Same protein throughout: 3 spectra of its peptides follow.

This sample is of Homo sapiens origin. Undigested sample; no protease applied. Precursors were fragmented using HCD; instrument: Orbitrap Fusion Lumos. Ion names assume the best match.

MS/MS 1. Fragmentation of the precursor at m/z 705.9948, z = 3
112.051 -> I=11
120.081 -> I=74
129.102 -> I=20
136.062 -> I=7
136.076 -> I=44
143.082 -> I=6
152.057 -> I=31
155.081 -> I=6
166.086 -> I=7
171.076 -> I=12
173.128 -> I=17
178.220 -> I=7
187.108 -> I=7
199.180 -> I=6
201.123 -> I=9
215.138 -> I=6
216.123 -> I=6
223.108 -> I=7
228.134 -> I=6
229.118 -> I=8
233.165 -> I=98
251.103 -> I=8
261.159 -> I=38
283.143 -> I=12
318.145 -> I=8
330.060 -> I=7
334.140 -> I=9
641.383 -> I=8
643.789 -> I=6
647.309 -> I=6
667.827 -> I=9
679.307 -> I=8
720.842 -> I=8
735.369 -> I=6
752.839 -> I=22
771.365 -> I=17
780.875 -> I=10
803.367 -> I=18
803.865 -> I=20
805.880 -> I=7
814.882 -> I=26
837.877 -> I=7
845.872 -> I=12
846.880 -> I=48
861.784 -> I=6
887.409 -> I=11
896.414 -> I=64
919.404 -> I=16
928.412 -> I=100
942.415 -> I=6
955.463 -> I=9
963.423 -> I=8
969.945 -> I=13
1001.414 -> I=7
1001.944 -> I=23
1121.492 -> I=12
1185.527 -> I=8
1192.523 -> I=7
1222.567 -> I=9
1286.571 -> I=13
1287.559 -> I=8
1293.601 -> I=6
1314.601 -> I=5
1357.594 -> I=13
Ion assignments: {"y1": 166.086, "y8": 955.463, "y10": 1185.527, "y11": 1286.571, "y11²⁺": 643.789, "y12": 1357.594, "y12²⁺": 679.307, "y13²⁺": 752.839, "y14²⁺": 803.367, "y15²⁺": 846.880, "y16²⁺": 928.412, "y17²⁺": 1001.944, "b2": 261.159, "y7-CH4SO": 735.369, "y11-CH4SO": 1222.567, "y12-CH4SO": 1293.601, "y12-CH4SO²⁺": 647.309, "y13-CH4SO²⁺": 720.842, "y14-CH4SO²⁺": 771.365, "y15-CH4SO²⁺": 814.882, "y15-H2O²⁺": 837.877, "y16-CH4SO²⁺": 896.414, "y16-H2O²⁺": 919.404, "y17-CH4SO²⁺": 969.945, "a2": 233.165, "internal YS-CO": 223.108, "internal YS": 251.103, "imm(F)": 120.081, "imm(Y)": 136.076, "y14²⁺ 13C": 803.865}
Candidates: {"LFYSTFATDDRKEGM[Oxidation]TAF": "99%"}

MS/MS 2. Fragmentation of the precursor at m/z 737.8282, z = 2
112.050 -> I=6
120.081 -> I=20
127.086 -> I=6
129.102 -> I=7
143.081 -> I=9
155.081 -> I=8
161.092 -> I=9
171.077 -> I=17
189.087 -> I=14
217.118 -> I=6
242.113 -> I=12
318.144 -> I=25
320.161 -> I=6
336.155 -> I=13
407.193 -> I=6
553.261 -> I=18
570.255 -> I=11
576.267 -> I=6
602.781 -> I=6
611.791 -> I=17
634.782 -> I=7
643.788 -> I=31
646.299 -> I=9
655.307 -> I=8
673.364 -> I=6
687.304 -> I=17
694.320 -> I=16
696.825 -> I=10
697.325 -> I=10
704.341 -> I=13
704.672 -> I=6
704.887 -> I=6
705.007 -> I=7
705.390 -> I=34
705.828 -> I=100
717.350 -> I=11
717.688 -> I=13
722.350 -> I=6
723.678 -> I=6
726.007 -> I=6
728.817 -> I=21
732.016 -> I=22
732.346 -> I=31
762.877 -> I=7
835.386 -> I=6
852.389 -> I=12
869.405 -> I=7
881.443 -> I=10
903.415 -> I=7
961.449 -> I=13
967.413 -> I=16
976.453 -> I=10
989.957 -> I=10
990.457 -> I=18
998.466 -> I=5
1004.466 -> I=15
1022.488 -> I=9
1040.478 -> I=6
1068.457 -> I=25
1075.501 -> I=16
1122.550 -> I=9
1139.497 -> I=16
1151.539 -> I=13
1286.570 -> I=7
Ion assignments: {"y7": 852.389, "y8": 967.413, "y9": 1068.457, "y10": 1139.497, "y10²⁺": 570.255, "y11": 1286.570, "y11²⁺": 643.788, "y12²⁺": 694.320, "b2": 189.087, "b3": 336.155, "b4": 407.193, "b9": 1022.488, "b10": 1151.539, "b10²⁺": 576.267, "y6-CH4SO": 673.364, "y8-CH4SO": 903.415, "y10-CH4SO": 1075.501, "y11-CH4SO²⁺": 611.791, "y11-H2O²⁺": 634.782, "b2-H2O": 171.077, "b3-H2O": 318.144, "b9-H2O": 1004.466, "a2": 161.092, "prec-CH4SO²⁺": 705.828, "prec-H2O²⁺": 728.817, "internal TFA": 320.161, "imm(F)": 120.081}
Candidates: {"STFATDDRKEGM[Oxidation]T": "99%"}

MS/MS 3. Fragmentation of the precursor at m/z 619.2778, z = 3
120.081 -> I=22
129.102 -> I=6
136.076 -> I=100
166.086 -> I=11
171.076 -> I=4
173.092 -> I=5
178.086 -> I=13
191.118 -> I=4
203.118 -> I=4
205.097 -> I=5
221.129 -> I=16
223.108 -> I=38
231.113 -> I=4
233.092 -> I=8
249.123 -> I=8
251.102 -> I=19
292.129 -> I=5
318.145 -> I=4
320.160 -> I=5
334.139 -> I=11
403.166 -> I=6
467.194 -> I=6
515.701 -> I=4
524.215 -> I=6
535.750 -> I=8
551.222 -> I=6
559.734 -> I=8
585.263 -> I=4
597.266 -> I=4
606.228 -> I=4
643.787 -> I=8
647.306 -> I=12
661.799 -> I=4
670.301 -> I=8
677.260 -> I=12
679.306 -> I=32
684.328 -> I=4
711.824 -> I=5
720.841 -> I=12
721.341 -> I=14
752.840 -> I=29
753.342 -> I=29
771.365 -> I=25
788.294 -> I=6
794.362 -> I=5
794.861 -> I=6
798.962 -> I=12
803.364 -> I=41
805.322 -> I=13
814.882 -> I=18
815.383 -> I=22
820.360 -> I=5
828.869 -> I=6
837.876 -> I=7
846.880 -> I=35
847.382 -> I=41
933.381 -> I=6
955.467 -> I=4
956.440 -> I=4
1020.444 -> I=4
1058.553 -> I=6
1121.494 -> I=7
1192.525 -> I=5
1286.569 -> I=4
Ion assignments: {"y1": 166.086, "y8": 955.467, "y9²⁺": 535.750, "y11": 1286.569, "y11²⁺": 643.787, "y12²⁺": 679.306, "y13²⁺": 752.840, "y14²⁺": 803.364, "y15²⁺": 846.880, "b2": 251.102, "y3-H2O": 320.160, "y4-H2O": 467.194, "y5-H2O": 524.215, "y12-CH4SO²⁺": 647.306, "y12-H2O²⁺": 670.301, "y13-CH4SO²⁺": 720.841, "y14-CH4SO²⁺": 771.365, "y14-H2O²⁺": 794.362, "y15-CH4SO²⁺": 814.882, "y15-H2O²⁺": 837.876, "b2-H2O": 233.092, "b3-H2O": 334.139, "a2": 223.108, "internal AT": 173.092, "internal TF-CO": 221.129, "internal TF-H2O": 231.113, "internal TF": 249.123, "imm(F)": 120.081, "imm(Y)": 136.076, "y13-CH4SO²⁺ 13C": 721.341, "y13²⁺ 13C": 753.342, "y14-H2O²⁺ 13C": 794.861, "y15-CH4SO²⁺ 13C": 815.383, "y15²⁺ 13C": 847.382}
Candidates: {"YSTFATDDRKEGM[Oxidation]TAF": "99%"}

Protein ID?
Enoyl-CoA hydratase, mitochondrial (ECHS1, P30084).

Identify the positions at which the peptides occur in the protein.
LFYSTFATDDRKEGMTAF (262-279), YSTFATDDRKEGMTAF (264-279), STFATDDRKEGMT (265-277).

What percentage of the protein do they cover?
Sequence coverage is 6% (18 of 290 residues).